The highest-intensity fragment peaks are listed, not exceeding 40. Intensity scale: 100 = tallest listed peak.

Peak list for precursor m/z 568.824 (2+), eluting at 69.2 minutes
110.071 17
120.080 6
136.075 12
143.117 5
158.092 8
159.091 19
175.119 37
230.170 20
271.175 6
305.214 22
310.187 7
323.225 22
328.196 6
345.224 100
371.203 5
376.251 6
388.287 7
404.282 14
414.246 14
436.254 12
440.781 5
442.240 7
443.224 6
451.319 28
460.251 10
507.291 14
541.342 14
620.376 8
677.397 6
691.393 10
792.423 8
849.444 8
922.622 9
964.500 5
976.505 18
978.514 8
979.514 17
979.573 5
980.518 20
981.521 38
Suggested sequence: (tmtpro)-MALGN(deam)GLR (confidence 0.99)
Monoisotopic mass: 1135.6344 Da
Bond coverage: 7 of 7
Protein match: Long-chain fatty acid transport protein 4 (Slc27a4, Q91VE0)
Protein's organism: Mus musculus
Explained peaks: 175.119 (y1), 345.224 (y3), 460.251 (y4), 436.254 (b1), 507.291 (b2), 620.376 (b3), 677.397 (b4), 792.423 (b5), 849.444 (b6), 158.092 (y1-NH3), 271.175 (y2-NH3), 328.196 (y3-NH3), 442.240 (y4-H2O), 443.224 (y4-NH3), 305.214 (cleaved tag)

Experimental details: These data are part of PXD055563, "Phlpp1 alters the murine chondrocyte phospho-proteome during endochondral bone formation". The biological source of the sample is Mus musculus. Sample details: material: chondrocytes; extract: total protein (unenriched); fraction: 06. Peptides were produced with trypsin as the protease. Which instrument? Orbitrap Fusion Lumos.